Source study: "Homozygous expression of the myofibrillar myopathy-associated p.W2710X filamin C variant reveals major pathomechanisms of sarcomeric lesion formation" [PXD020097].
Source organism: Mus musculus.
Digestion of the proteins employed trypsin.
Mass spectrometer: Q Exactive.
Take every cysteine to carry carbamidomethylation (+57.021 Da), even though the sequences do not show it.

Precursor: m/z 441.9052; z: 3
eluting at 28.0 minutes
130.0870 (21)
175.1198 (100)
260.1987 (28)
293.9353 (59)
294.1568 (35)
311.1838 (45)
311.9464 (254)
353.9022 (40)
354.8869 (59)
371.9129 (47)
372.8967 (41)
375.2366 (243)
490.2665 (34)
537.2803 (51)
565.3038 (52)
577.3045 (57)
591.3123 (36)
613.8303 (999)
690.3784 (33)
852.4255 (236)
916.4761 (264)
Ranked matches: {"PPGRPEVTDVTR": "very strong"}
Mods: none; Bonds covered: 8 of 11; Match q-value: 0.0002; Protein: Titin (Ttn, A2ASS6); Organism: Mus musculus; Observed mass: 1322.694 Da; Order taken from the database: G3-R4, P5-E6, V10-T11
Explained peaks: y11++ 613.8303 | y8 916.4761 | y3 375.2366 | y1 175.1198 | y10++ 565.3038 | internal PGRPE 537.2803 | internal PGR 311.1838 | y5 591.3123 | y4 490.2665 | y6 690.3784